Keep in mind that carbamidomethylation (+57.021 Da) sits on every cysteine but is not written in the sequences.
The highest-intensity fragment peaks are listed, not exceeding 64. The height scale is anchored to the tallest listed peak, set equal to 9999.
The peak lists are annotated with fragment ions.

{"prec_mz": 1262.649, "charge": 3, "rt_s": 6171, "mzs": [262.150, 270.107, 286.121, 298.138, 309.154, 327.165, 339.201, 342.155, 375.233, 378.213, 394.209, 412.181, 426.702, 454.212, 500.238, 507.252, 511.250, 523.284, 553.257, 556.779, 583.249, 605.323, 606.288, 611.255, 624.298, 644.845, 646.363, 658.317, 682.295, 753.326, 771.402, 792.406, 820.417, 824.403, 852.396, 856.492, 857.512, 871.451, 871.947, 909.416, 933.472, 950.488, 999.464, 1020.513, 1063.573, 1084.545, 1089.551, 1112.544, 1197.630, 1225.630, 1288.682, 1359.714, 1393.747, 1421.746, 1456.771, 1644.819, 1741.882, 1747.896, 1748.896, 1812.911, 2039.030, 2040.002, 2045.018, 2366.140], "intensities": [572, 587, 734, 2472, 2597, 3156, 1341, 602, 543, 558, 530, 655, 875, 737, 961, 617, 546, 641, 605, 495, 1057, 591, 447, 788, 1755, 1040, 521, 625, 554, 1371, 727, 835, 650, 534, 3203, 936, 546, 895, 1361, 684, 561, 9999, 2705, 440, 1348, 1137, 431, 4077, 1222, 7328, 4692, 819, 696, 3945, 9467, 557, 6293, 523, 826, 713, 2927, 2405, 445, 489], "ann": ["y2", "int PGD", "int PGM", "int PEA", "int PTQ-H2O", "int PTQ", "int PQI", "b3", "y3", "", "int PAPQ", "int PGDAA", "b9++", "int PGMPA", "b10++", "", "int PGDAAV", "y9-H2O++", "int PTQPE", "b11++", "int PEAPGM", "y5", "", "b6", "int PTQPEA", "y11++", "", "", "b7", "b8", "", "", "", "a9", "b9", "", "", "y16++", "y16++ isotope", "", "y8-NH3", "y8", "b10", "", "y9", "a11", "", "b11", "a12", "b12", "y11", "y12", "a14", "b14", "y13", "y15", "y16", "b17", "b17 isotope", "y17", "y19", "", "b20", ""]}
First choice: HGFPGDAAVFLLPVPTQPEAPGMPAPQIPFTTEISR 0.99
Monoisotopic mass: 3784.9287 Da; Share of listed intensity explained: 89%; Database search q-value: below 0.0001; From protein: Uncharacterized protein (NITMOv2_4591, A0A0K2GJ39); Observed mass: 3784.925 Da; Order not shown by the fragments: H1-F3, P4-D6, P13-V14, P15-Q17, P18-E19, G22-M23, P26-Q27, P29-T31, T32-E33, S35-R36

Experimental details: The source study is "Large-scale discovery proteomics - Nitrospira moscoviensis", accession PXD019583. Biological source: Nitrospira moscoviensis. Recorded for this sample: run type: fraction series; strain: M-1; genome: NZ_CP011801.1; material: cells; medium: NOB mineral salts medium with nitrite; setting: membrane bioreactor, steady state; extract: soluble protein fraction, high pH reversed-phase fractionated; fraction: high pH fraction 8. Digestion protease: trypsin. These spectra were measured on Q Exactive.